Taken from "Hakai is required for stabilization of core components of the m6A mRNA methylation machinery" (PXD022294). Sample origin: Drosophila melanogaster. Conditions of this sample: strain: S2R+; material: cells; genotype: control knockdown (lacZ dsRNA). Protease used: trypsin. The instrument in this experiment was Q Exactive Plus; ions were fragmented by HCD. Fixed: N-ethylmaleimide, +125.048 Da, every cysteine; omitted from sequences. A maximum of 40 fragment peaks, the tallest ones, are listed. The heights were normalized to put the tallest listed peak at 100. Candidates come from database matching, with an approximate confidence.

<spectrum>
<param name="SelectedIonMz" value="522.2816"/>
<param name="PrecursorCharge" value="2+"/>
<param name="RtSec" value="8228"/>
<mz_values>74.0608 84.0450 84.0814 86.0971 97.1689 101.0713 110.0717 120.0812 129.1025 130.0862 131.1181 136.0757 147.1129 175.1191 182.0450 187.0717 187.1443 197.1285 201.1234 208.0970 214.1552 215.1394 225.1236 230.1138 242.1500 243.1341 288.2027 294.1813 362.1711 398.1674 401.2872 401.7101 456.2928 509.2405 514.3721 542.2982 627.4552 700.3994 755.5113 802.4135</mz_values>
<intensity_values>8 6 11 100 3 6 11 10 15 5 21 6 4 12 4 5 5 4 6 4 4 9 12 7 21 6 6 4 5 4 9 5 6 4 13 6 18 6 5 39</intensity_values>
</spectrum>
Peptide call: IQPYTFFK
Match confidence: 0.95
Formula: C53H74N10O12; Calculated monoisotopic mass: 1042.5488 Da; Precursor mass error: -0.1 ppm; Bonds covered: 4 of 7
Identified fragments: 86.10 Imm-L/I, 802.41 y6, 242.15 b2, 129.10 y1-H2O, 225.12 b2-NH3, 84.08 Imm-K-NH3, 120.08 Imm-F, 74.06 Imm-T, 84.05 Imm-Q-NH3, 542.30 y4, 136.08 Imm-Y, 101.07 Imm-Q, 362.17 internal PYT, 130.09 y1-NH3, 401.71 y6 2+, 147.11 y1, 294.18 y2, 214.16 a2, 509.24 internal PYTF